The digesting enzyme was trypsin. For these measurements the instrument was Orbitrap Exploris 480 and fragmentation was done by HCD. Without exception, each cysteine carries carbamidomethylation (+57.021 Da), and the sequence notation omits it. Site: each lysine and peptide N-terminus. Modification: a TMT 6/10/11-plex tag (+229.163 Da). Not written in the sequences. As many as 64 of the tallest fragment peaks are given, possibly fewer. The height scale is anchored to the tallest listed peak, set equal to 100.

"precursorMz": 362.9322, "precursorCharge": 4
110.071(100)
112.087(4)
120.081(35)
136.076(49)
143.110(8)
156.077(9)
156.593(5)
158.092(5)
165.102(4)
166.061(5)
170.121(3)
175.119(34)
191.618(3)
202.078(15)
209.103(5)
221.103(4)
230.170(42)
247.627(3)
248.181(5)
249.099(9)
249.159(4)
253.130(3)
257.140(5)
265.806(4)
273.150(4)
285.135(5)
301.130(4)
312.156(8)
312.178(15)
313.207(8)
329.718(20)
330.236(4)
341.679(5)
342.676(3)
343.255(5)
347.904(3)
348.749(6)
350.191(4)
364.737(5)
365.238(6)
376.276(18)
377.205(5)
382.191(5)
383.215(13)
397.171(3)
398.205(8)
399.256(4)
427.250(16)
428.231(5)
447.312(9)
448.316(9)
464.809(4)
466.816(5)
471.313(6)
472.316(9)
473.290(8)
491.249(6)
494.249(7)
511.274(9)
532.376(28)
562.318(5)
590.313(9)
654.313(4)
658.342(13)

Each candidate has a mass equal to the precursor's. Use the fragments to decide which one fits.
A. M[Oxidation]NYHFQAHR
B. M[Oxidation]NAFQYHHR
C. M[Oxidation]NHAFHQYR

Result: A, M[Oxidation]NYHFQAHR.

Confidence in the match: 99%
Ions assigned: 175.119 y1, 312.178 y2, 156.593 y2^2+, 383.215 y3, 511.274 y4, 658.342 y5, 398.205 y6^2+, 265.806 y6^3+, 377.205 b1, 491.249 b2, 654.313 b3, 158.092 y1-NH3, 494.249 y4-NH3, 247.627 y4-NH3^2+, 427.250 b2-CH4SO, 590.313 b3-CH4SO, 209.103 int. AH, 257.140 int. HF-CO, 285.135 int. HF, 301.130 int. YH, 110.071 immonium H, 112.087 immonium R-NH3, 120.081 immonium F, 136.076 immonium Y, 230.170 intact tag